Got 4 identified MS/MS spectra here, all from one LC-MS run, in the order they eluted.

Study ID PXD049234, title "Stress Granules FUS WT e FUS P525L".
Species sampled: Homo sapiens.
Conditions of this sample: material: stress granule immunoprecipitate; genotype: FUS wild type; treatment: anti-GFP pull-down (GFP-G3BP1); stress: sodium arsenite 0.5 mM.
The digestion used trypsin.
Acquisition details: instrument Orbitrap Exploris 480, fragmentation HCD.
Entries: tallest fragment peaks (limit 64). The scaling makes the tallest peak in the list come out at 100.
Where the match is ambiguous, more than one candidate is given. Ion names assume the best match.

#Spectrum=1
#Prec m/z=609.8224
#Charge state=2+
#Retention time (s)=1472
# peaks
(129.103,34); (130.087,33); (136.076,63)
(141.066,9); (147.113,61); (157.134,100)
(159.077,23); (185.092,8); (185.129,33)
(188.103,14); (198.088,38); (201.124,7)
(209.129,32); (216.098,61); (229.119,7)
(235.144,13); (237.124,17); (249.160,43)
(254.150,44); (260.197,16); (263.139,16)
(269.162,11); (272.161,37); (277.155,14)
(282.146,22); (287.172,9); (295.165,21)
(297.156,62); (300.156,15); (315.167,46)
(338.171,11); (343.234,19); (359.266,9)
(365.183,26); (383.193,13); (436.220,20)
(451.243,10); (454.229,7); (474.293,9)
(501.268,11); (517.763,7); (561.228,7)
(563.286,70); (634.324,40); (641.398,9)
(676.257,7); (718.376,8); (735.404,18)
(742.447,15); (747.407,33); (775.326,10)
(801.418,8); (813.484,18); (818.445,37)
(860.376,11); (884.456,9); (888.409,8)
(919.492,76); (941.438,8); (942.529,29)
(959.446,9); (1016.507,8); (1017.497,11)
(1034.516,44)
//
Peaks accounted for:
ion	m/z
y1-H2O	129.103
y1-NH3	130.087
y1	147.113
a2	201.124
b2	229.119
y2	260.197
y3	359.266
y4	474.293
b7	860.376
b8-H2O	941.438
b8	959.446
Peptide call: EVKC[Carbamidomethyl]VEDVLK (prob. 85%)

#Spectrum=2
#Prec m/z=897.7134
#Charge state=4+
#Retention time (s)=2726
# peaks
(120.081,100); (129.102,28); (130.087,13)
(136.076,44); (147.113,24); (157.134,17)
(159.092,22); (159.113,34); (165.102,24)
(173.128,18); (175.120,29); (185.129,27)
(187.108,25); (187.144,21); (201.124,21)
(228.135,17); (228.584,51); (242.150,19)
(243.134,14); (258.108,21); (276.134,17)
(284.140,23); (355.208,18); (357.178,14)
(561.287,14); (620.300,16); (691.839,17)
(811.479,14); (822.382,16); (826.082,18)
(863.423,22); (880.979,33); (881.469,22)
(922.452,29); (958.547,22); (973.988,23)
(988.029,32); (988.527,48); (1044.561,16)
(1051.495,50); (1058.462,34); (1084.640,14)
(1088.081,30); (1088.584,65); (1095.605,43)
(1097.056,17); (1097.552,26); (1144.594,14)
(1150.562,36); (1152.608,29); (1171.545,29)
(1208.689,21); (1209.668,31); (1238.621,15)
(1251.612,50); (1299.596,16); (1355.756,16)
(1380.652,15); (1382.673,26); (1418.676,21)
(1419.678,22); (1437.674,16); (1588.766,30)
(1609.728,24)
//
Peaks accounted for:
ion	m/z
imm(F)	120.081
imm(Y)	136.076
a2	157.134
y1	175.120
b2	185.129
y6+++	242.150
y7	811.479
y14++	880.979
y8	958.547
y16++	988.029
y16++ 13C	988.527
y17++	1044.561
b10	1058.462
y18++	1088.081
y18++ 13C	1088.584
y9	1095.605
y19++	1152.608
b11	1171.545
y10	1208.689
y11	1355.756
b24-NH3++	1380.652
Peptide call: LAAASEQEEELLESLDVYELFLHFSSLHVLR (prob. 99%)

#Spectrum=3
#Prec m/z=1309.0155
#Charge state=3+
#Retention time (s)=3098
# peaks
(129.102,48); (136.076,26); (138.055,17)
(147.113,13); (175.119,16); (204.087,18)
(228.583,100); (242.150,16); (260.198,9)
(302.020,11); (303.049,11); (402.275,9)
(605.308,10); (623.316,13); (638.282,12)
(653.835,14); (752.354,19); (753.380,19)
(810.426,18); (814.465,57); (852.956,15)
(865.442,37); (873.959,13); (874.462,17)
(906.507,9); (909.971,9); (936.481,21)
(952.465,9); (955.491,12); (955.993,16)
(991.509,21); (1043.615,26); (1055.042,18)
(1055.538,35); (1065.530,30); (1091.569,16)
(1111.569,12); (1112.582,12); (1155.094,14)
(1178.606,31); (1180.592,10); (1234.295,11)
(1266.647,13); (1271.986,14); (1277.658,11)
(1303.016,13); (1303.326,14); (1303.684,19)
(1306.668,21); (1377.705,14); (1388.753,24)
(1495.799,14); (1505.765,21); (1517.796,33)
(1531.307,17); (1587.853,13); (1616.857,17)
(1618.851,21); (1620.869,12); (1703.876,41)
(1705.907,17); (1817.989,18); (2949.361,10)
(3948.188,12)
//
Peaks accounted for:
ion	m/z
y1-H2O	129.102
imm(Y)	136.076
y1	147.113
internal LQ	242.150
y2	260.198
y4	402.275
b5-H2O	605.308
b5	623.316
b11++	653.835
b6	752.354
b13++	753.380
y8	814.465
b7	865.442
b15++	873.959
b15++ 13C	874.462
b8	936.481
b16++	955.491
b16++ 13C	955.993
y10	1043.615
b18++	1055.042
b18++ 13C	1055.538
b9	1065.530
b19++	1111.569
b20++	1155.094
b10	1178.606
prec-H2O+++	1303.016
prec-NH3+++	1303.326
b11	1306.668
b12	1377.705
y13	1388.753
b13	1505.765
y14	1517.796
y15	1616.857
b14	1618.851
y16	1703.876
Peptide call: KVHEEEIAELQAQIQYAQISVEMDVTKPDLSAALK (prob. 99%)

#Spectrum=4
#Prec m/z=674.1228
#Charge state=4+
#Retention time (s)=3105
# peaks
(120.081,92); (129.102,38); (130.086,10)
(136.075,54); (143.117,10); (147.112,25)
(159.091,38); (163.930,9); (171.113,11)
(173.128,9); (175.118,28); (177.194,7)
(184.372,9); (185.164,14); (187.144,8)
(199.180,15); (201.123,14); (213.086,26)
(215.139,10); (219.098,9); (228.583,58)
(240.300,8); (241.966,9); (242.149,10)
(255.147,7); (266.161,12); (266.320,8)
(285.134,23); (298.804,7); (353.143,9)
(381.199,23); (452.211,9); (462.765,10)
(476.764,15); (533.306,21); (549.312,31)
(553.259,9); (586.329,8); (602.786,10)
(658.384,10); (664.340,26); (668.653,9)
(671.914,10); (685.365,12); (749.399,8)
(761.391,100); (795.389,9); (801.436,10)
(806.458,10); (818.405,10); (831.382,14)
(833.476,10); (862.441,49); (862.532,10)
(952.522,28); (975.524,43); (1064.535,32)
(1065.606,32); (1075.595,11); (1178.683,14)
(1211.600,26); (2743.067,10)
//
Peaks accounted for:
ion	m/z
imm(F)	120.081
internal TV-CO	173.128
y1	175.118
internal TL-CO	187.144
internal TV	201.123
internal PD	213.086
internal TL	215.139
internal LAG	242.149
b2	266.161
y6++	381.199
b8++	476.764
b9++	533.306
y4	549.312
y5	664.340
y6	761.391
b15-H2O++	801.436
y7	862.441
b8	952.522
y8	975.524
b9	1065.606
b10	1178.683
Peptide call: KHPLDTLFLLAGPDTVLTPDFLNR (prob. 90%)